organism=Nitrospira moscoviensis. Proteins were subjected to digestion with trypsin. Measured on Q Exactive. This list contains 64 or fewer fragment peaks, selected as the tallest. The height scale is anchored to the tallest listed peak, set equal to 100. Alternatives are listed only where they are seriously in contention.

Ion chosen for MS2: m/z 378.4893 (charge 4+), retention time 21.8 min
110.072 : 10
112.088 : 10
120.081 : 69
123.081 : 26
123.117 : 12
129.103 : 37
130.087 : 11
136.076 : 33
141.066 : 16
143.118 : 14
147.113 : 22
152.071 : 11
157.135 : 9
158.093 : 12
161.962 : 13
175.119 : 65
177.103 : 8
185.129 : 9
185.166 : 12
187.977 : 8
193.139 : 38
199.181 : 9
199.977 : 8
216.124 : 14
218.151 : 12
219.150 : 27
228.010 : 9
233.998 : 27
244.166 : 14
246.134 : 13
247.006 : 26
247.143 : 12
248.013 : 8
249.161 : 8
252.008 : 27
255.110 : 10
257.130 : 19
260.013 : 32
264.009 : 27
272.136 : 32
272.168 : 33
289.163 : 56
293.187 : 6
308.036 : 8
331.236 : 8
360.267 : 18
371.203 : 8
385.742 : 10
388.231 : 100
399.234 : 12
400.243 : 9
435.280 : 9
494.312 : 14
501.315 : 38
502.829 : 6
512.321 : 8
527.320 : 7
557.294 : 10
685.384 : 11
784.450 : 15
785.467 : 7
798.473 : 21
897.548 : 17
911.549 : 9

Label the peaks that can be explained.
175.119 -> y_1 +R, 289.163 -> y_2 +N, 388.231 -> y_3 +V, 501.315 -> y_4 +L, 798.473 -> b_7, 897.548 -> b_8 +V, 158.093 -> y_1-NH3, 272.136 -> y_2-NH3, 371.203 -> y_3-NH3, 112.088 -> imm R-NH3

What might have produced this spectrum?
IKKDELAVLLVNR
Confidence in the match: confident

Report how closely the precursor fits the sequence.
+2.5 ppm, based on a calculated m/z of 378.4883.

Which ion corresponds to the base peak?
At m/z 388.231 the ion is y_3, which denotes the last 3 residues (VNR), charge 1+.